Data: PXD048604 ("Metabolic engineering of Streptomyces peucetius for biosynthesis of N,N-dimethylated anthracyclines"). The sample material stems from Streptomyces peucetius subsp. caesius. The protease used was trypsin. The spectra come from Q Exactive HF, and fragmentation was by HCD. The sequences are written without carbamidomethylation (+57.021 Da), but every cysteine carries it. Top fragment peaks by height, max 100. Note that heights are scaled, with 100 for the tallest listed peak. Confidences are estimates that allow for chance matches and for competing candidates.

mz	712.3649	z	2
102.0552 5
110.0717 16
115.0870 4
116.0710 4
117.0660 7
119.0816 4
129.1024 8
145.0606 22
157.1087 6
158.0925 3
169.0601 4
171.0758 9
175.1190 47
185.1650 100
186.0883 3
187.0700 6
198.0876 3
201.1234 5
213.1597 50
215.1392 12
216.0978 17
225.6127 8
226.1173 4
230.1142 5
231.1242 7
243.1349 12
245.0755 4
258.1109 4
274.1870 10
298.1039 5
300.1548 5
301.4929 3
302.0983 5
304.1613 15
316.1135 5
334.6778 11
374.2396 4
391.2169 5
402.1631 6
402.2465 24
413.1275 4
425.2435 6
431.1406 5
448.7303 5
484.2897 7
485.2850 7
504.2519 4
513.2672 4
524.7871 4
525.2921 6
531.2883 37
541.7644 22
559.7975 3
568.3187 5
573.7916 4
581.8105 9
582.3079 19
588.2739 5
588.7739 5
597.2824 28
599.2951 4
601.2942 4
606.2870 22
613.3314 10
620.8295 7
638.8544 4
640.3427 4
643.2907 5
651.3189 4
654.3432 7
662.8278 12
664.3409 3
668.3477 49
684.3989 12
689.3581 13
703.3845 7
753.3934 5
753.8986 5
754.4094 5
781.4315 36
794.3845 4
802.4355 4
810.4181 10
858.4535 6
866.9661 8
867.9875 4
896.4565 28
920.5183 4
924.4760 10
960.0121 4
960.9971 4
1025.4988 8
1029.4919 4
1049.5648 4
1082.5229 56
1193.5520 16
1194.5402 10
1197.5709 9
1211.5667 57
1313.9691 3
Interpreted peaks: 175.1190 (y(1) +R), 274.1870 (y(2) +V), 402.2465 (y(3) +Q), 531.2883 (y(4) +E), 668.3477 (y(5) +H), 781.4315 (y(6) +L), 391.2169 (y(6)^2+), 896.4565 (y(7) +D), 448.7303 (y(7)^2+), 1025.4988 (y(8) +E), 1082.5229 (y(9) +G), 541.7644 (y(9)^2+), 1211.5667 (y(10) +E), 606.2870 (y(10)^2+), 662.8278 (y(11)^2+ +L), 213.1597 (b(2) +VL), 643.2907 (b(6)), 157.1087 (y(1)-H2O), 158.0925 (y(1)-NH3), 651.3189 (y(5)-NH3), 504.2519 (y(8)-H2O^2+), 1193.5520 (y(10)-H2O), 1194.5402 (y(10)-NH3), 597.2824 (y(10)-H2O^2+), 185.1650 (a(2)), 169.0601 (int. EG-H2O), 187.0700 (int. EG), 215.1392 (int. LE-CO), 243.1349 (int. LE), 245.0755 (int. ED), 298.1039 (int. EGE-H2O), 300.1548 (int. LEG), 302.0983 (int. GED), 316.1135 (int. EGE), 431.1406 (int. EGED), 102.0552 (E immonium), 110.0717 (H immonium)
Candidates:
1. VLEGEDLHEQVR	99%
Molecular formula: C60H98N18O22 | Precursor mass error: +3.5 ppm | Matched intensity: 64% | Backbone bonds with an ion: 11 of 11 | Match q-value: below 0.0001 | Source protein: Protein translocase subunit SecA (secA, A0ABY6I8V9) | Order not fixed by the main ion series: none